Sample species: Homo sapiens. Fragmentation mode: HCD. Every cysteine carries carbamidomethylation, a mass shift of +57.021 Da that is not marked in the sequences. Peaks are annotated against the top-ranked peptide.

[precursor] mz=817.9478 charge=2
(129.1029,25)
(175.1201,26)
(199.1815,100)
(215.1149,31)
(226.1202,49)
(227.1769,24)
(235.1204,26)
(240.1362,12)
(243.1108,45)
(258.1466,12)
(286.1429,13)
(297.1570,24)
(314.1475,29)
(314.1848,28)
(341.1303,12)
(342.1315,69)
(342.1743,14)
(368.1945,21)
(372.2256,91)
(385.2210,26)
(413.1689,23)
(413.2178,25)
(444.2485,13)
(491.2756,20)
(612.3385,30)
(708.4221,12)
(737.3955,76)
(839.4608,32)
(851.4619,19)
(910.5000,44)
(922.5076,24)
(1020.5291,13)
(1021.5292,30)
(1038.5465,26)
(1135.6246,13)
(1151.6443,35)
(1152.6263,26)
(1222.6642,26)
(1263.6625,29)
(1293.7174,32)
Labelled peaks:
| m/z | ion |
|---|---|
| 372.2256 | y3 +PQK |
| 708.4221 | y6 +KAH |
| 839.4608 | y7 +M |
| 910.5000 | y8 +A |
| 1038.5465 | y9 +Q |
| 1151.6443 | y10 +L |
| 1222.6642 | y11 +A |
| 1293.7174 | y12 +A |
| 243.1108 | b4 |
| 342.1743 | b5 +V |
| 413.2178 | b6 +A |
| 1263.6625 | b14 |
| 129.1029 | y1-18 |
| 258.1466 | y2-17 |
| 491.2756 | y4-18 |
| 1021.5292 | y9-17 |
| 215.1149 | a4 |
| 314.1848 | a5 |
| 385.2210 | a6 |
Rank 1: GGGAVAALQAMKAHPQK (0.99)
Mods: none
From protein: Armadillo repeat-containing protein 6 (ARMC6, Q6NXE6)
Taxon: Homo sapiens
Precursor neutral mass: 1633.881 Da